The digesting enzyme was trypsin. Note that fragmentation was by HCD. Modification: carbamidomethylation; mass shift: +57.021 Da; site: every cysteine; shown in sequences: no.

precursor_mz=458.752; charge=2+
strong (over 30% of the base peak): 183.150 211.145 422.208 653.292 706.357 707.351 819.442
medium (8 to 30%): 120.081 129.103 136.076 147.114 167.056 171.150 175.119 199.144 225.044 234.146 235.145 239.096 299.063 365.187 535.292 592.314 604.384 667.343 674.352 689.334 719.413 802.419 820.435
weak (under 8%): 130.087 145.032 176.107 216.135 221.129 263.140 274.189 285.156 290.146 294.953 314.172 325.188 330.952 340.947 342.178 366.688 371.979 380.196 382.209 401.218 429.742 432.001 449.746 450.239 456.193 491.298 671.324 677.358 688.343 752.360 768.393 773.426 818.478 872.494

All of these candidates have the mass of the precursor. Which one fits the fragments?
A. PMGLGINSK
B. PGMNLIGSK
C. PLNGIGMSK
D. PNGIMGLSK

Option C.

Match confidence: very strong, 99%
Fragment matches: {"129.10": "y1-18", "130.09": "y1-17", "147.11": "y1", "183.15": "a2", "211.15": "b2", "216.14": "y2-18", "234.15": "y2", "285.16": "int. LNG", "325.19": "b3", "342.18": "int. NGIG", "365.19": "y3", "382.21": "b4", "401.22": "y8-18(2+)", "422.21": "y4", "449.75": "parent-18(2+)", "450.24": "parent-17(2+)", "535.29": "y5", "592.31": "y6", "688.34": "y7-18", "689.33": "y7-17", "706.36": "y7", "802.42": "y8-17", "819.44": "y8"}